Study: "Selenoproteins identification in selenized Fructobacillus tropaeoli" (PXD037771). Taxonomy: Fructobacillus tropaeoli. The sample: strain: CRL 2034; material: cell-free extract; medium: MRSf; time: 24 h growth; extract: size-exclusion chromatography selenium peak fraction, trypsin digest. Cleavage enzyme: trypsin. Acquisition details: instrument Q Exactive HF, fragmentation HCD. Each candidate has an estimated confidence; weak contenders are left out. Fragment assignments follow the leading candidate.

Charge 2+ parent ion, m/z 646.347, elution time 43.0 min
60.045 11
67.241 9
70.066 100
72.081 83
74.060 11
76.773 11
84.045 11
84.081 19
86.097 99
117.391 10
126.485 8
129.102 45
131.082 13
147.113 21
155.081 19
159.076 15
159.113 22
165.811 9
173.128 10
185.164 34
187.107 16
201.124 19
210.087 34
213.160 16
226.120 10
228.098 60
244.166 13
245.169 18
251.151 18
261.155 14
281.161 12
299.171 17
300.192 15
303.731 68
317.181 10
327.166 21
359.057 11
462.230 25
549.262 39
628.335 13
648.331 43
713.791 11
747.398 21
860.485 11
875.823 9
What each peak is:
y1 147.113
y2 261.155
y5 462.230
y6 549.262
y7 648.331
y8 747.398
y9 860.485
b2 159.076
y1-H2O 129.102
b3-H2O 228.098
b4-H2O 327.166
a2 131.082
SV-CO internal 159.113
SL-CO internal 173.128
LV-CO internal 185.164
SV internal 187.107
SL internal 201.124
LV internal 213.160
VSL internal 300.192
Imm-S 60.045
Imm-V 72.081
Imm-T 74.060
Imm-K-NH3 84.081
Imm-L/I 86.097
Top candidate: GTSVSLVVSSGGNK, 99%
Modified residues: none
Monoisotopic mass: 1290.6779 Da
Share of listed intensity explained: 62%
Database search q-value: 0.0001
Measured neutral mass: 1290.679 Da
Residues whose order the peaks leave open: G1-T2, S3-S5, S10-G12